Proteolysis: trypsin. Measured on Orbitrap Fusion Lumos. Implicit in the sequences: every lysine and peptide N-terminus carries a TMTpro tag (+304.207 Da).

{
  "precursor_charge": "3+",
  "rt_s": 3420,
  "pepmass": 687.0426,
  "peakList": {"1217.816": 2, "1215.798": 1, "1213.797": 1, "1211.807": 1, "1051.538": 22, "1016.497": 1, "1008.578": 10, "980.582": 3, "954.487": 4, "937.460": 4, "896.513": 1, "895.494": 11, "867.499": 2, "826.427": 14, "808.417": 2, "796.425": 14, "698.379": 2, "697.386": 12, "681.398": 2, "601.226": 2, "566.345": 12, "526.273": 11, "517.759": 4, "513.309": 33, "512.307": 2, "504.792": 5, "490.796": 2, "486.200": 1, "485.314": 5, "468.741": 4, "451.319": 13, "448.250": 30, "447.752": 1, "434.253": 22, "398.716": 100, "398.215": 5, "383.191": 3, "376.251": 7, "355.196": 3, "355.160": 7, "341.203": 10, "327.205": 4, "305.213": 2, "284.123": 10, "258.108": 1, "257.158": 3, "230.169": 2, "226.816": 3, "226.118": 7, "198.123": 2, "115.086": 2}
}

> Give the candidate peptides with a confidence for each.
AHPADVLPQEMDK (99%)

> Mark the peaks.
198.123 PQ-CO internal; 226.118 PQ internal; 257.158 b2^2+; 258.108 QE internal; 284.123 PAD internal; 305.213 tag ion; 341.203 b4^2+; 355.160 PQE internal; 376.251 b1; 383.191 PADV internal; 398.716 b5^2+; 448.250 b6^2+; 451.319 y1; 468.741 y5-H2O^2+; 485.314 a2; 486.200 PQEM internal; 504.792 b7^2+; 513.309 b2; 517.759 y6-NH3^2+; 526.273 y6^2+; 566.345 y2; 601.226 PQEMD internal; 681.398 b4; 697.386 y3; 796.425 b5; 808.417 y4-H2O; 826.427 y4; 867.499 a6; 895.494 b6; 937.460 y5-NH3; 954.487 y5; 980.582 a7; 1008.578 b7; 1051.538 y6

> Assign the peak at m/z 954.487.
Peak at m/z 954.487, assigned y5: the last 5 residues (QEMDK), charge 1+.

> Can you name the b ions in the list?
b1, b2, b4, b5, b6 and b7.

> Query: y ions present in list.
y1, y2, y3, y4, y5 and y6.

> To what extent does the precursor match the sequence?
A theoretical m/z of 687.0428 puts the error at -0.3 ppm.